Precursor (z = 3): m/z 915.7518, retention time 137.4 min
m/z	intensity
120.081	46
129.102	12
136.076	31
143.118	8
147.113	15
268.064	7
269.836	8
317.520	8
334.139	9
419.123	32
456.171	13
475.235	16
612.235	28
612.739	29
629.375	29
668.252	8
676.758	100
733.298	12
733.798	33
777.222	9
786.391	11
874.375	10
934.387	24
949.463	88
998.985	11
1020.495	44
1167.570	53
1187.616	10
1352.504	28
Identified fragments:
mz,ion
147.113,y1
949.463,y8
475.235,y8 2+
1020.495,y9
1167.570,y10
934.387,b8
612.235,b10 2+
1352.504,b11
676.758,b11 2+
733.298,b12 2+
129.102,y1-H2O
419.123,internal C[+57.0215]EE
456.171,internal PDDQ
120.081,immonium F
612.739,b10 2+ isotope
Peptide: M[+15.9949]SDADREIC[+57.0215]EELLFAPDDQSLFK, fairly high, 90%
Modified residues: oxidation on M1 and carbamidomethylation on C9 | Calculated monoisotopic mass: 2744.2309 Da | Mass error: +1.0 ppm | Matched intensity: 74%

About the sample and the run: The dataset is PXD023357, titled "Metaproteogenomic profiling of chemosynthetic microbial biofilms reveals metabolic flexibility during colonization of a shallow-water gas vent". Conditions of this sample: organism: microbial mat metagenome (Epsilon- and Gammaproteobacteria); material: filamentous microbial biofilm; setting: shallow-water marine gas vent, about 3 m depth; extract: total protein, Laemmli buffer and urea, in-gel trypsin digest; method: label-free nanoLC-MS/MS, C18, Q Exactive HF, data-dependent acquisition. The protease used was trypsin.